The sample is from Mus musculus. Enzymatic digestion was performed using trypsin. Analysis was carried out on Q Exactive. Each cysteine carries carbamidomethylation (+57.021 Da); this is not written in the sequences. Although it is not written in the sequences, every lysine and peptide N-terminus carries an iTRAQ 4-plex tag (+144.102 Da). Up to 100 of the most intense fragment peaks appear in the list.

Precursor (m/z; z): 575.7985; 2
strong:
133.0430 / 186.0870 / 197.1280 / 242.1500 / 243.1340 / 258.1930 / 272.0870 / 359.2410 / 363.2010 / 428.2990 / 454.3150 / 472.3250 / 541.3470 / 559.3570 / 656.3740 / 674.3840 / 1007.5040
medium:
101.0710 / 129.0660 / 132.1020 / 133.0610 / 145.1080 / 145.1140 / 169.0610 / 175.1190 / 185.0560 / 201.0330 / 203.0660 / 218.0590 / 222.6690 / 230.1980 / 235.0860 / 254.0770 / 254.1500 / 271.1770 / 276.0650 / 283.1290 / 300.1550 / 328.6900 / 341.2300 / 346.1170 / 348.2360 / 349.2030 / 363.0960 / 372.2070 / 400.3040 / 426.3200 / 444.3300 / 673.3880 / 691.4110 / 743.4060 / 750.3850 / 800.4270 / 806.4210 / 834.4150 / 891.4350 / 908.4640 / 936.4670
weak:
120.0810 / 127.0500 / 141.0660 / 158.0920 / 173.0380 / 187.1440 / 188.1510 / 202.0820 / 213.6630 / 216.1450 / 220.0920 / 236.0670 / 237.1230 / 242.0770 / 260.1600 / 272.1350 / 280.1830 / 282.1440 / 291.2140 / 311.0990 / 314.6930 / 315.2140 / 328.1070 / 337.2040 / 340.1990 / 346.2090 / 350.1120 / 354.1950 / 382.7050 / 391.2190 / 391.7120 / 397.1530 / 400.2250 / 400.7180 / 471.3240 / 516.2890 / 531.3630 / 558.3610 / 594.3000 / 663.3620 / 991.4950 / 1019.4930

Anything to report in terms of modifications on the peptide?
No, none to report.

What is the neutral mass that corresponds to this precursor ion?
By the relation M = (m/z − 1.00728) × 2, M is 1149.582 Da.

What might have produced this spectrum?
ITISDCGQL
How sure: 99%

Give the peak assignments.
  101.07 immonium Q
  132.10 y_1
  133.04 immonium C(cam)
  145.11 tag ion
  158.09 int. GQ-28
  185.06 int. SD-18
  186.09 int. GQ
  203.07 int. SD
  218.06 int. CG
  230.20 a_1
  242.15 y_2-18
  243.13 y_2-17
  258.19 b_1
  260.16 y_2
  276.07 int. DC
  300.16 y_3-17
  341.23 b_2-18
  346.12 int. CGQ
  359.24 b_2
  363.10 int. SDC
  444.33 a_3
  454.32 b_3-18
  472.33 b_3
  531.36 a_4
  541.35 b_4-18
  559.36 b_4
  656.37 b_5-18
  674.38 b_5
  806.42 a_6
  834.42 b_6
  891.44 b_7
  991.50 a_8
  1019.49 b_8

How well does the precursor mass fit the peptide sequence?
The calculated m/z comes out at 575.7984, for an error of +0.2 ppm.

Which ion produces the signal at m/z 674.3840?
You are looking at b_5 at m/z 674.3840, which corresponds to the first 5 residues (ITISD), charge 1+.

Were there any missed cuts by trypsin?
Count: 0.

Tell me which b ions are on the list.
b1, b2, b3, b4, b5, b6, b7 and b8.